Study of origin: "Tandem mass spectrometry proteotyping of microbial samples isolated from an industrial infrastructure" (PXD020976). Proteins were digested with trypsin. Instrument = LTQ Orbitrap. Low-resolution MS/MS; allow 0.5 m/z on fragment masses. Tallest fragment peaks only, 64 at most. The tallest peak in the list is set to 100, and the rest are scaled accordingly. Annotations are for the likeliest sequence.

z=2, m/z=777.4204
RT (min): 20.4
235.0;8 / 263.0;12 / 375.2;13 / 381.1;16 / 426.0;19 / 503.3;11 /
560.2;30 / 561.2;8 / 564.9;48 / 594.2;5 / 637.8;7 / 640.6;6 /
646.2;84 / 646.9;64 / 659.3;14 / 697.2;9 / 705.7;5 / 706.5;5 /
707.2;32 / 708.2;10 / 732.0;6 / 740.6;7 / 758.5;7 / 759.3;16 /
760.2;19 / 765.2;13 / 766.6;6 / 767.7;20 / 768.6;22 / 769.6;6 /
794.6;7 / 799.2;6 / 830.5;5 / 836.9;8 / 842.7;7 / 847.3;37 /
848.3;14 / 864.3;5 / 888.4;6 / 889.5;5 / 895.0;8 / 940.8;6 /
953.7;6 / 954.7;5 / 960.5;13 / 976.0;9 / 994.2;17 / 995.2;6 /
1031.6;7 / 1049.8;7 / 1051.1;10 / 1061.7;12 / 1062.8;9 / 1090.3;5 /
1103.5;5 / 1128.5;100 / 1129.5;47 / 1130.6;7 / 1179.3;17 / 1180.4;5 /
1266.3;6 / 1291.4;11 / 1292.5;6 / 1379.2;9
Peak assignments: y3 at 375.2, y4 at 503.3, y5 at 560.2, y6 at 659.3, y7 at 760.2, y8 at 847.3, y9 at 960.5, y10 at 1031.6, y11 at 1128.5, y11++ at 564.9, y12 at 1291.4, y12++ at 646.2, b2 at 263.0, b3 at 426.0, b5 at 594.2, b6 at 707.2, b8 at 895.0, b9 at 994.2, b11 at 1179.3, b12 at 1266.3, a2 at 235.0, precursor-H2O++ at 768.6, y5 isotope at 561.2, b6 isotope at 708.2, y8 isotope at 848.3, b9 isotope at 995.2, y11 isotope at 1129.5, b11 isotope at 1180.4, y12 isotope at 1292.5
What it could be:
- YVYPALSTVGQSIR (confident)
PTMs: none | Monoisotopic mass: 1552.8249 Da | Intensity explained: 66% | Order not shown by the fragments: Y1-V2, I13-R14